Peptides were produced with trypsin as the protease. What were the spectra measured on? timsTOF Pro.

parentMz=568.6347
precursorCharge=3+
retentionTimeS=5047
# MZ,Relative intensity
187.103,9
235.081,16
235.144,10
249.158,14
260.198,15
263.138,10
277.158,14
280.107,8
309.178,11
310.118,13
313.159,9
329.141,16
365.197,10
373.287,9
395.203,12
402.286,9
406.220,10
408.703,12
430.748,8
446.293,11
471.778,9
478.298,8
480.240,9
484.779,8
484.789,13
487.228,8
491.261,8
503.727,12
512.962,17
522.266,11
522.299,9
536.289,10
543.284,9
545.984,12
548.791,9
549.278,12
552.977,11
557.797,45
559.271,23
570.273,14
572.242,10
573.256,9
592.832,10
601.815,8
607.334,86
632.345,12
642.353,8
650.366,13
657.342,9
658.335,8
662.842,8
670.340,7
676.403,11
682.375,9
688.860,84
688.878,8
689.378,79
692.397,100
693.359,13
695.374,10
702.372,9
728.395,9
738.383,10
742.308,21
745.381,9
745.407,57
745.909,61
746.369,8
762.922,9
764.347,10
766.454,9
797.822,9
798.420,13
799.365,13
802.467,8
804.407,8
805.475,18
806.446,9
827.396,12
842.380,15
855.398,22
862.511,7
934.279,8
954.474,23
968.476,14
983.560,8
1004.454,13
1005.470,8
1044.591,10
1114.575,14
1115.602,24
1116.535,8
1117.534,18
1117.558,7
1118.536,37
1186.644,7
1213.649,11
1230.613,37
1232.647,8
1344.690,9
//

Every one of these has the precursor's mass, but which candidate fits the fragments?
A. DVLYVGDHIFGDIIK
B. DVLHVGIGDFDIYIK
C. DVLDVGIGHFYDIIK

A
For the b and y ions, the match counts are 11 for A, 3 for B and 4 for C.

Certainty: 90%
Peak identities:
y2: 260.198
y3: 373.287
y6: 692.397
y7: 805.475
y8^2: 471.778
y10: 1114.575
y10^2: 557.797
y11: 1213.649
y11^2: 607.334
y12^2: 688.860
y13^2: 745.407
y10-18^2: 548.791
y10-17^2: 549.278
y13^2+i: 745.909